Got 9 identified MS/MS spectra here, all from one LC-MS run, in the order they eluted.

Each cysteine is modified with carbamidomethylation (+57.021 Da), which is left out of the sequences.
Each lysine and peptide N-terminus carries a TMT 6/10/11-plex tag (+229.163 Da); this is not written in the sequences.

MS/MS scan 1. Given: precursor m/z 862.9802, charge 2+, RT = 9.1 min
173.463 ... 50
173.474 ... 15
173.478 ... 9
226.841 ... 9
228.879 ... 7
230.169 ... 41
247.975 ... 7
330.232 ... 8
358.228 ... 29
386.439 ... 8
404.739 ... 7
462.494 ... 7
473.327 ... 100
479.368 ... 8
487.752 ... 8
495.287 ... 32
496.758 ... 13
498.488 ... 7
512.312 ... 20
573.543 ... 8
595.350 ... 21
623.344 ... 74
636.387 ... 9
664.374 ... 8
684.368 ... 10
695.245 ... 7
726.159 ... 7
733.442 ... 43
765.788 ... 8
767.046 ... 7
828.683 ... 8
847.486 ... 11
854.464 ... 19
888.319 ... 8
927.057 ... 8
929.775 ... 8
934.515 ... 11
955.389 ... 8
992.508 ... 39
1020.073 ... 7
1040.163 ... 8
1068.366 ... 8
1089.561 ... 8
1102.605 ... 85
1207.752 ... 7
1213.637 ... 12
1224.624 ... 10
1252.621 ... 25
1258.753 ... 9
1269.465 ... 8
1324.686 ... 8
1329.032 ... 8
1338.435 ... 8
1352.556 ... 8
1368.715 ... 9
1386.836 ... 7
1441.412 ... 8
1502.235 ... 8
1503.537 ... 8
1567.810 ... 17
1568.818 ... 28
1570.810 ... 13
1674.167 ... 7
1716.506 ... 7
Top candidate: QHQPASNPYPK
Reliability: 0.99
Protein's organism: Chaetomium thermophilum
Ions assigned: 473.327: y2 +PK | 636.387: y3 +Y | 733.442: y4 +P | 847.486: y5 +N | 934.515: y6 +S | 1102.605: y8 +PA | 684.368: y10++ +HQ | 358.228: b1 +Q | 495.287: b2 +H | 623.344: b3 +Q | 992.508: b7 | 496.758: b7++ | 1089.561: b8 +P | 1252.621: b9 +Y | 1213.637: y9-NH3 | 487.752: b7-H2O++ | 330.232: a1 | 595.350: a3 | 1224.624: a9 | 854.464: prec-NH3++ | 230.169: intact tag

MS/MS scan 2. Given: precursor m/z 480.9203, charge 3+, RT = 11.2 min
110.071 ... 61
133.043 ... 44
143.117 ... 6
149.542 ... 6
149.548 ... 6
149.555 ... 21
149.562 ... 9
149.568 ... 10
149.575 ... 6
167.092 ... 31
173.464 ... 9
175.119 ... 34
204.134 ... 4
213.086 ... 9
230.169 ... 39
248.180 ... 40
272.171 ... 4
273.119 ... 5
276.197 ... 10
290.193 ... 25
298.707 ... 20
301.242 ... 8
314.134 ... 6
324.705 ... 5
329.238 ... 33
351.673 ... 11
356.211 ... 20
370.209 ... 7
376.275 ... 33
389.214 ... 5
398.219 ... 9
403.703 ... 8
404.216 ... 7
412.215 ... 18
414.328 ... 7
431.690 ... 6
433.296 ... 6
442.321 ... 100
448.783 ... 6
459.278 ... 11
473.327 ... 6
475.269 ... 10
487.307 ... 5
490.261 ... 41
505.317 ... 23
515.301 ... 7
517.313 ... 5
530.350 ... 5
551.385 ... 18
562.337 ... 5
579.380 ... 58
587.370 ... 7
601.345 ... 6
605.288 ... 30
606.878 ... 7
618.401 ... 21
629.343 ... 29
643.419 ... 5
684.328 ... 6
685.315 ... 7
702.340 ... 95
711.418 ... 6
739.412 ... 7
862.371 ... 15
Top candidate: VIHCPDTVDR
Reliability: 0.99
Protein's organism: Chaetomium thermophilum
Ions assigned: 175.119: y1 +R | 389.214: y3 +VD | 490.261: y4 +T | 605.288: y5 +D | 702.340: y6 +P | 351.673: y6++ | 862.371: y7 +C | 431.690: y7++ | 329.238: b1 +V | 442.321: b2 +I | 579.380: b3 +H | 290.193: b3++ | 739.412: b4 +C | 370.209: b4++ | 273.119: y2-NH3 | 684.328: y6-H2O | 685.315: y6-NH3 | 301.242: a1 | 414.328: a2 | 551.385: a3 | 711.418: a4 | 213.086: PD internal | 314.134: PDT internal | 110.071: imm H | 133.043: imm C(cam) | 230.169: intact tag

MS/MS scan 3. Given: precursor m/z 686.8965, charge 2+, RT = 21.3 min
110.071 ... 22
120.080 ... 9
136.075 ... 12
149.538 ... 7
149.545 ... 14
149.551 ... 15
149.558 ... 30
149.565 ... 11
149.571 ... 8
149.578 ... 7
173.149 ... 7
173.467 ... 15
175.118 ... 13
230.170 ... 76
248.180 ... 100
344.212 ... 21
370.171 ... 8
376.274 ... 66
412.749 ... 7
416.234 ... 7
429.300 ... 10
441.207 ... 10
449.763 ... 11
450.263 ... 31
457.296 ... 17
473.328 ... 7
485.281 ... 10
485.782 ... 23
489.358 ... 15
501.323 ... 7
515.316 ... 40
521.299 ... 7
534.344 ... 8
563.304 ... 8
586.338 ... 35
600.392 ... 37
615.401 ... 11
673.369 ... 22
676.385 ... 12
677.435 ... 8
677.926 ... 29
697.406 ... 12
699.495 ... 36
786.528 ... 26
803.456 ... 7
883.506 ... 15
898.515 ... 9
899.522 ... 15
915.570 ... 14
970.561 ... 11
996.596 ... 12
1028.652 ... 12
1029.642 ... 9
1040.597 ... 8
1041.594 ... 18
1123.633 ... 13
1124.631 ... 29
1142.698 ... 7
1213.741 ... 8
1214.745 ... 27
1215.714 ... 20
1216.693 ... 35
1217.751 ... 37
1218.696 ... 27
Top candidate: GEFIYASK
Reliability: 0.90
Protein's organism: Chaetomium thermophilum
Ions assigned: 376.274: y1 +K | 534.344: y3 +AS | 697.406: y4 +Y | 416.234: b2 +GE | 563.304: b3 +F | 676.385: b4 +I | 120.080: imm F | 136.075: imm Y | 230.170: intact tag
Probable co-eluting peptide: NLESPIIK [z=2] - 457.296: b2 | 489.358: y2 | 586.338: b3 | 673.369: b4 | 699.495: y4 | 786.528: y5 | 883.506: b6 | 915.570: y6 | 996.596: b7 | 1028.652: y7

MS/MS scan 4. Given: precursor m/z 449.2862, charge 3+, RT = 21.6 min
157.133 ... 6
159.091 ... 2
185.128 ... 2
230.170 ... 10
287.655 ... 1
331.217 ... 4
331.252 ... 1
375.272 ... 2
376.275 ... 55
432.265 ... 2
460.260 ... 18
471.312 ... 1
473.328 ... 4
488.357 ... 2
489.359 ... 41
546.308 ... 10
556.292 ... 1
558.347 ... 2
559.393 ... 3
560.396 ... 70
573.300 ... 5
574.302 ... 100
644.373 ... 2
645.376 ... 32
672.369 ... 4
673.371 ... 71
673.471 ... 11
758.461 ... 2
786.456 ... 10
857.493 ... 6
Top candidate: TENVLAIK
Reliability: 0.99
Protein's organism: Chaetomium thermophilum
Ions assigned: 376.275: y1 +K | 489.359: y2 +I | 560.396: y3 +A | 331.217: b1 +T | 460.260: b2 +E | 574.302: b3 +N | 673.371: b4 +V | 786.456: b5 +L | 857.493: b6 +A | 556.292: b3-H2O | 432.265: a2 | 546.308: a3 | 645.376: a4 | 758.461: a5 | 157.133: LA-CO internal | 185.128: LA internal | 230.170: intact tag

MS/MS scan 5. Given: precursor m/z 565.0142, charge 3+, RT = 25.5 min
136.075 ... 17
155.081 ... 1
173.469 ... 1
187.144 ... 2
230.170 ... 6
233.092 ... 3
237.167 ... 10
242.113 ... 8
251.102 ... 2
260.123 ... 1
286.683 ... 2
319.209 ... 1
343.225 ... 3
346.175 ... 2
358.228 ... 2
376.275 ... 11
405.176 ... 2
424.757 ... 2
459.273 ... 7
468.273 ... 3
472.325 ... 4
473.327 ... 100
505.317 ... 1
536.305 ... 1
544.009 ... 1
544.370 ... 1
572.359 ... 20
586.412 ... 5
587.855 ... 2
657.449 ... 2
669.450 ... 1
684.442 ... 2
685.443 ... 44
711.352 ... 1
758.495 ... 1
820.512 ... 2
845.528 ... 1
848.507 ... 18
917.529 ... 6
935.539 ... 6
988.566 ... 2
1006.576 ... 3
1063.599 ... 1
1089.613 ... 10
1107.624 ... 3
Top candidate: QTLLYSATLPK
Reliability: 0.99
Protein's organism: Chaetomium thermophilum
Ions assigned: 376.275: y1 +K | 473.327: y2 +P | 237.167: y2++ | 586.412: y3 +L | 758.495: y5 +AT | 845.528: y6 +S | 358.228: b1 +Q | 459.273: b2 +T | 572.359: b3 +L | 685.443: b4 +L | 848.507: b5 +Y | 935.539: b6 +S | 1006.576: b7 +A | 1107.624: b8 +T | 669.450: y4-H2O | 917.529: b6-H2O | 988.566: b7-H2O | 1089.613: b8-H2O | 544.370: a3 | 657.449: a4 | 820.512: a5 | 233.092: YS-H2O internal | 242.113: SAT-H2O internal | 251.102: YS internal | 260.123: SAT internal | 136.075: imm Y | 230.170: intact tag

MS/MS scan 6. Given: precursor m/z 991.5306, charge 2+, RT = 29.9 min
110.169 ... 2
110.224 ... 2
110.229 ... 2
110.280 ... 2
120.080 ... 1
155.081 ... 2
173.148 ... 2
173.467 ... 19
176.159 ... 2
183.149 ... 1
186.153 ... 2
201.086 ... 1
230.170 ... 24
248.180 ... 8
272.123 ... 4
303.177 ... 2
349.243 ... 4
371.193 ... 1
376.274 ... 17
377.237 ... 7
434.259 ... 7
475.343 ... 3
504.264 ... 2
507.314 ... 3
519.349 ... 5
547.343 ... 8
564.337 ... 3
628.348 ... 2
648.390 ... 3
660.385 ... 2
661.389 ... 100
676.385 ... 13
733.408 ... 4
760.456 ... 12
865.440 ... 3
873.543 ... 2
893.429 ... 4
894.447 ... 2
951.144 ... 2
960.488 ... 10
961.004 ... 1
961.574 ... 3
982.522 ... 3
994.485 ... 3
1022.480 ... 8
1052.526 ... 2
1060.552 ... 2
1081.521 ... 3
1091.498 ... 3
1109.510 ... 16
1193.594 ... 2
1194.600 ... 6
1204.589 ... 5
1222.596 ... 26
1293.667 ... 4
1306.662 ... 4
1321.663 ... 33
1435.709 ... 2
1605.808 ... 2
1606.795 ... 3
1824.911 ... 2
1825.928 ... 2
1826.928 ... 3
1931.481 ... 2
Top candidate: FGLEGCESLVPGMK
Reliability: 0.99
Protein's organism: Chaetomium thermophilum
Ions assigned: 376.274: y1 +K | 507.314: y2 +M | 564.337: y3 +G | 661.389: y4 +P | 760.456: y5 +V | 873.543: y6 +L | 1306.662: y10 | 1435.709: y11 +E | 1605.808: y13 +GL | 377.237: b1 +F | 434.259: b2 +G | 547.343: b3 +L | 676.385: b4 +E | 733.408: b5 +G | 893.429: b6 +C | 1022.480: b7 +E | 1109.510: b8 +S | 1222.596: b9 +L | 1321.663: b10 +V | 1091.498: b8-H2O | 1204.589: b9-H2O | 349.243: a1 | 519.349: a3 | 648.390: a4 | 865.440: a6 | 994.485: a7 | 1081.521: a8 | 1194.600: a9 | 1293.667: a10 | 982.522: prec-H2O++ | 155.081: PG internal | 120.080: imm F | 230.170: intact tag

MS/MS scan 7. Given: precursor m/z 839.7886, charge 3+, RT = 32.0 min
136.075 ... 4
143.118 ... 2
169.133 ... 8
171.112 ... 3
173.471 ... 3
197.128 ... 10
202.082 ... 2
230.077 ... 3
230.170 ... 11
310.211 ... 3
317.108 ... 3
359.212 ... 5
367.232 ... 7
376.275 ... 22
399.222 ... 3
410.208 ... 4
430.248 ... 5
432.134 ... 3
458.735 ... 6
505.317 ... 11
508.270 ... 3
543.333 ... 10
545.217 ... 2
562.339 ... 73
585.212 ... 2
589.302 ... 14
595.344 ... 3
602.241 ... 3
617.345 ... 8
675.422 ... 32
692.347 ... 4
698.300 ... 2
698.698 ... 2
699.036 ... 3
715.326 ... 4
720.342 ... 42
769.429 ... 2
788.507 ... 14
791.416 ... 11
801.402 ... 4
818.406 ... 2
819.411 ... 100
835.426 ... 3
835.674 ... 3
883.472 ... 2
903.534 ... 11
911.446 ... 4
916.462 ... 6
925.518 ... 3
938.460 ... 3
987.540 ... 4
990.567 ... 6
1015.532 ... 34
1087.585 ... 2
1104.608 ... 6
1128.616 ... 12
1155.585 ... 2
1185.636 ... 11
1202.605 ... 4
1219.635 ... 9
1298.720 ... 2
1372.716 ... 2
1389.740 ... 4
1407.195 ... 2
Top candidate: ETEMVPVIGIDNSDLLGEK
Reliability: 0.99
Protein's organism: Chaetomium thermophilum
Ions assigned: 376.275: y1 +K | 505.317: y2 +E | 562.339: y3 +G | 675.422: y4 +L | 788.507: y5 +L | 903.534: y6 +D | 990.567: y7 +S | 1104.608: y8 +N | 1219.635: y9 +D | 1389.740: y11 +GI | 359.212: b1 +E | 589.302: b3 +TE | 720.342: b4 +M | 819.411: b5 +V | 916.462: b6 +P | 1015.532: b7 +V | 1128.616: b8 +I | 1185.636: b9 +G | 1298.720: b10 +I | 1087.585: y8-NH3 | 1202.605: y9-NH3 | 1372.716: y11-NH3 | 801.402: b5-H2O | 692.347: a4 | 791.416: a5 | 987.540: a7 | 143.118: IG-CO internal | 169.133: VP-CO internal | 171.112: IG internal | 197.128: VP internal | 202.082: NS internal | 230.077: DN internal | 310.211: PVI internal | 317.108: DNS internal | 367.232: PVIG internal | 399.222: IGID internal | 432.134: DNSD internal | 595.344: PVIGID internal | 230.170: intact tag

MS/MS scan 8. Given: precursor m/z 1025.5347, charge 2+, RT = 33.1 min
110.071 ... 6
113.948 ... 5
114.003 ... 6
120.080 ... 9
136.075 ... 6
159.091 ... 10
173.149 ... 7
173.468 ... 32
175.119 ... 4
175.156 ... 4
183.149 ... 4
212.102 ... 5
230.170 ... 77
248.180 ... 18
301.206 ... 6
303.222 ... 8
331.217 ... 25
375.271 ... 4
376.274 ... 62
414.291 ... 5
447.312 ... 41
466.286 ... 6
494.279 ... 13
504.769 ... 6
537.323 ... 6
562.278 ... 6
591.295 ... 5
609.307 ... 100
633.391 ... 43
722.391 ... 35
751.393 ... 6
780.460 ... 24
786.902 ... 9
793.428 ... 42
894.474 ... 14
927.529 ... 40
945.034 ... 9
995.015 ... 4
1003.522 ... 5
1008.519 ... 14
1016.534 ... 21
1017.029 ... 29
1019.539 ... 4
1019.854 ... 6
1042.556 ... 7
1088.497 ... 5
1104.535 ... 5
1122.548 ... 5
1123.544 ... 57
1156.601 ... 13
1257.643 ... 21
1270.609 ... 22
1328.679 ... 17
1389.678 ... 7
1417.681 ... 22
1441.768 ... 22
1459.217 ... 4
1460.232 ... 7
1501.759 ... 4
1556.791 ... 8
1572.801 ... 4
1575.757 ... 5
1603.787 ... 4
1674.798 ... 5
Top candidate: TYDLATNDFFWAK
Reliability: 0.99
Protein's organism: Chaetomium thermophilum
Ions assigned: 376.274: y1 +K | 447.312: y2 +A | 633.391: y3 +W | 780.460: y4 +F | 927.529: y5 +F | 1042.556: y6 +D | 1156.601: y7 +N | 1257.643: y8 +T | 1328.679: y9 +A | 1441.768: y10 +L | 1556.791: y11 +D | 331.217: b1 +T | 494.279: b2 +Y | 609.307: b3 +D | 722.391: b4 +L | 793.428: b5 +A | 894.474: b6 +T | 1008.519: b7 +N | 1123.544: b8 +D | 1270.609: b9 +F | 1417.681: b10 +F | 1674.798: b12 +WA | 591.295: b3-H2O | 303.222: a1 | 466.286: a2 | 1389.678: a10 | 1016.534: prec-H2O++ | 1017.029: prec-NH3++ | 120.080: imm F | 136.075: imm Y | 159.091: imm W | 230.170: intact tag

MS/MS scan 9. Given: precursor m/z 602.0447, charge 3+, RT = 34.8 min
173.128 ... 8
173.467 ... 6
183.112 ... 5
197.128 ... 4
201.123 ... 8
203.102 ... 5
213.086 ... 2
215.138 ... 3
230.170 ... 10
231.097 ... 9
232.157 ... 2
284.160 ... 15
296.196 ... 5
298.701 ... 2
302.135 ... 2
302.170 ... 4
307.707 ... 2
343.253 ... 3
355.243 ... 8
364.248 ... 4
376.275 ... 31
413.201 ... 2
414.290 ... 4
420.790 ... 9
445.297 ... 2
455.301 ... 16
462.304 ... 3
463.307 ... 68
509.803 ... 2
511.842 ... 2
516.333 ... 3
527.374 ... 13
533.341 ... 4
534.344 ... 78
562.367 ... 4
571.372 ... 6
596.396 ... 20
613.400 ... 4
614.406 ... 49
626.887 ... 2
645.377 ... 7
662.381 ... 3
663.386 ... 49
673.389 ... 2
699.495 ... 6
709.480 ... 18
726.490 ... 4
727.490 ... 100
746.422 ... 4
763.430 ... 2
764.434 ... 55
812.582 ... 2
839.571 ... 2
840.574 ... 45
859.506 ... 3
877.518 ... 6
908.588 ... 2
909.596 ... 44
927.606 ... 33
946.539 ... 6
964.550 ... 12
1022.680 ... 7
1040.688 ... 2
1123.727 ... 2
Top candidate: LALSLISLTEASK
Reliability: 0.99
Protein's organism: Chaetomium thermophilum
Ions assigned: 376.275: y1 +K | 463.307: y2 +S | 232.157: y2++ | 534.344: y3 +A | 663.386: y4 +E | 764.434: y5 +T | 877.518: y6 +L | 964.550: y7 +S | 343.253: b1 +L | 414.290: b2 +A | 527.374: b3 +L | 614.406: b4 +S | 727.490: b5 +L | 840.574: b6 +I | 927.606: b7 +S | 1040.688: b8 +L | 445.297: y2-H2O | 516.333: y3-H2O | 645.377: y4-H2O | 746.422: y5-H2O | 859.506: y6-H2O | 946.539: y7-H2O | 596.396: b4-H2O | 709.480: b5-H2O | 909.596: b7-H2O | 1022.680: b8-H2O | 1123.727: b9-H2O | 699.495: a5 | 812.582: a6 | 173.128: LS-CO internal | 183.112: LS-H2O internal | 197.128: LT-H2O internal | 201.123: LS internal | 203.102: TE-CO internal | 213.086: TE-H2O internal | 215.138: LT internal | 231.097: TE internal | 284.160: SLT-H2O internal | 302.135: TEA internal | 302.170: SLT internal | 230.170: intact tag

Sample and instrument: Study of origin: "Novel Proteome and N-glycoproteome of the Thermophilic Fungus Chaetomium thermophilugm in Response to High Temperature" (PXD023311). Biological source: Thermochaetoides thermophila. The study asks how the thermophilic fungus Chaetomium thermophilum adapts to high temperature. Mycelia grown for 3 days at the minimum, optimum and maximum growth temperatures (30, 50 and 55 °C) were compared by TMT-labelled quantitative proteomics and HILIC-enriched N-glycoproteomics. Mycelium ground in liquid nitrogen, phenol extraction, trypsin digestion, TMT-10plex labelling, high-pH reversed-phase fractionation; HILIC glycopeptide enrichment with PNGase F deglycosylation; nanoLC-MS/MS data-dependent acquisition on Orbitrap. Sample details: strain: CGMCC 3.17990; material: mycelium; medium: CCM medium; time: 3 days growth; temperature: 30, 50 and 55 °C mixed in one TMT set; fraction: 9. Proteolytic enzyme: trypsin. Setup: Q Exactive Plus, HCD.